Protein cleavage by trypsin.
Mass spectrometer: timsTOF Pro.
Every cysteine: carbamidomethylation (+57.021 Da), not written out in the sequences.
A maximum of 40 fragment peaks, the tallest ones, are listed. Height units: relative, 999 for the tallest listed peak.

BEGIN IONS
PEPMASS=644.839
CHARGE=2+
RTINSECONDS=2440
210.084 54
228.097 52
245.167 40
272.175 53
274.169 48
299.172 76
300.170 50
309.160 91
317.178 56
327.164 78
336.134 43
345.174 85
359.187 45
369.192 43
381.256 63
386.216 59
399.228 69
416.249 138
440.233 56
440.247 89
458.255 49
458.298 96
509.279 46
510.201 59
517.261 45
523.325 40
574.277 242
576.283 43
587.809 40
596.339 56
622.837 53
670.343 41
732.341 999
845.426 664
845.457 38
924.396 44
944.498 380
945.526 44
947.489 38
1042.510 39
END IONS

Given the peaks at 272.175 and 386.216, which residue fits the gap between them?
Measured gap 114.041 versus residue mass 114.043: a match to asparagine (N).

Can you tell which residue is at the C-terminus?
That is arginine (R).

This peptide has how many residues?
It contains 13 residues.

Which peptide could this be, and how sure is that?
ASSVVLSAGMNPR (99%)

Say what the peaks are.
228.10 b3-H2O; 272.18 y2; 327.16 b4-H2O; 345.17 b4; 369.19 y3-NH3; 386.22 y3; 517.26 y4; 574.28 y5; 732.34 y7; 845.43 y8; 944.50 y9

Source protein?
Uncharacterized protein (SAMN05444388_11124, A0A1M5T826), residues 185 to 197.

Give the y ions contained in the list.
y2, y3, y4, y5, y7, y8 and y9.